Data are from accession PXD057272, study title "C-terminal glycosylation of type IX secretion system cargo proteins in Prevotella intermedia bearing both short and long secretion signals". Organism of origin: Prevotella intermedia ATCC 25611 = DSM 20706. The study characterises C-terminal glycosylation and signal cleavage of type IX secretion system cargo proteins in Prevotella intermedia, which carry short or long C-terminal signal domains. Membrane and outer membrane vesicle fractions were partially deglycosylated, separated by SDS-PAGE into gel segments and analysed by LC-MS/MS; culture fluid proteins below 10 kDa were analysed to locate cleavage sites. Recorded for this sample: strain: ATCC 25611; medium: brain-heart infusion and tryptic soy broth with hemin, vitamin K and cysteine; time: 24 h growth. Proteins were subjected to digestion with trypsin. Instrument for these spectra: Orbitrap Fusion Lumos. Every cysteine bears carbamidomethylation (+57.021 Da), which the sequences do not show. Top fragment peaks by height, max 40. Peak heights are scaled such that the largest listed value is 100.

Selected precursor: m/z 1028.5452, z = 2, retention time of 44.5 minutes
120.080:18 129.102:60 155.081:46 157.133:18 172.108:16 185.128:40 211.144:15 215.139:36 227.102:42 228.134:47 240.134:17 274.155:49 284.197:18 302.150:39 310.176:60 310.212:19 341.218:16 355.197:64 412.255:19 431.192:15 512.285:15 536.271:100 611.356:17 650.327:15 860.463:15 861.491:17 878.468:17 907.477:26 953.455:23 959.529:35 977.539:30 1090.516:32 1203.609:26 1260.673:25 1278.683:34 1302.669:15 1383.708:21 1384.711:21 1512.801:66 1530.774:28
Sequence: ELPGFPIVLHGSSSVPEKY
Reliability: 0.90
Could also be: none found
Theoretical neutral mass: 2055.0677 Da | Explained intensity: 45% | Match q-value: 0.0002 | Source protein: Fructose-1,6-bisphosphate aldolase, class II (fba, A0A2A6ECV4) | Organism: Prevotella intermedia | Neutral mass: 2055.076 Da | Cleavage: one end was not made by the enzyme
Fragment assignments: 536.271: y4, 1512.801: y14, 355.197: int PEK, 310.176: y2, 302.150: int PGF, 215.139: a2, 1090.516: y10, 1203.609: y11, 907.477: y17++, 953.455: y9, 310.212: int PIV, 120.080: imm. F, 611.356: int PGFPIV, 1302.669: y12, 512.285: int PGFPI